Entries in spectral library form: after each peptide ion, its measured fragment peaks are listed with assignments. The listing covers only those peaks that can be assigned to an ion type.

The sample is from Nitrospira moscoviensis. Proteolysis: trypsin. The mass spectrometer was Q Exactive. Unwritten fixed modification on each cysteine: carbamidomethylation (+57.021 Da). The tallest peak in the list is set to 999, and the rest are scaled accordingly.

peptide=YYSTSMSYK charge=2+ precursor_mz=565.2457
84.081   84 = imm. K-NH3
129.102   169 = y1-H2O
130.086   37 = y1-NH3
136.075   999 = imm. Y
147.112   101 = y1
219.079   22 = int SM
299.138   293 = a2
310.174   60 = y2
327.132   28 = b2
397.208   68 = y3
528.244   27 = y4
615.279   30 = y5
716.320   22 = y6
803.354   108 = y7
966.406   21 = y8
Match confidence: very high, 99%

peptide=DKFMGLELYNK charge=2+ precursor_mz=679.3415
102.055   102 = imm. E
120.081   193 = imm. F
129.102   999 = y1-H2O
130.086   108 = y1-NH3
136.075   152 = imm. Y
147.112   189 = y1
226.117   396 = b2-H2O
227.102   75 = b2-NH3
244.128   203 = b2
261.154   172 = y2
300.153   71 = int GLE
373.183   98 = b3-H2O
391.196   170 = b3
424.217   107 = y3
431.192   79 = int MGLE
836.440   156 = y7
967.486   110 = y8
968.481   117 = y8 isotope
Match confidence: very high, 99%

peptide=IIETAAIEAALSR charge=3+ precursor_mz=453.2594
102.055   712 = imm. E
112.086   296 = imm. R-NH3
175.119   999 = y1
199.179   460 = a2
262.150   315 = y2
375.232   547 = y3
446.268   538 = y4
517.304   833 = y5
628.326   348 = y6-H2O
646.343   843 = y6
Match confidence: very high, 99%

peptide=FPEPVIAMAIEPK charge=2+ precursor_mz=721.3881
102.055   205 = imm. E
104.053   46 = imm. M
120.080   504 = imm. F
129.102   270 = y1-H2O
130.086   63 = y1-NH3
147.112   173 = y1
169.133   414 = int PV-CO
185.127   47 = int IA
197.127   452 = int PV
199.107   357 = int PE-CO
209.091   53 = int PE-H2O
217.132   672 = a2
226.153   186 = y2-H2O
227.101   628 = int PE
243.131   40 = int IE
244.164   999 = y2
245.127   650 = b2
274.121   69 = int AMA
310.210   237 = int PVI
316.166   52 = int IAM
324.153   68 = int PEP
355.196   312 = y3-H2O
356.157   76 = b3-H2O
373.206   84 = y3
374.169   284 = b3
381.247   215 = int PVIA
387.204   121 = int IAMA
423.221   103 = int PEPV
445.209   40 = int MAIE
486.288   90 = y4
512.288   116 = int PVIAM
534.807   111 = y10 2+
536.305   48 = int PEPVI
542.295   49 = a5
557.326   130 = y5
570.291   53 = b5
583.324   312 = int PVIAMA
607.339   39 = int PEPVIA
688.365   162 = y6
754.410   52 = b7
759.402   294 = y7
872.486   325 = y8
956.489   46 = b9
971.557   91 = y9
1068.605   415 = y10
1197.650   93 = y11
Match confidence: very high, 99%

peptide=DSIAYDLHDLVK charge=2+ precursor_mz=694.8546
110.071   245 = imm. H
129.102   632 = y1-H2O
130.086   651 = y1-NH3
136.075   613 = imm. Y
147.112   715 = y1
175.071   370 = a2
203.065   256 = b2
298.137   999 = b3-H2O
316.147   495 = b3
350.132   172 = int AYD
387.184   217 = b4
465.243   236 = int HDLV
474.288   250 = y4
481.199   294 = int DLHD
611.345   220 = y5
724.433   258 = y6
839.450   248 = y7
1002.504   362 = y8
1073.544   399 = y9
Match confidence: very high, 99%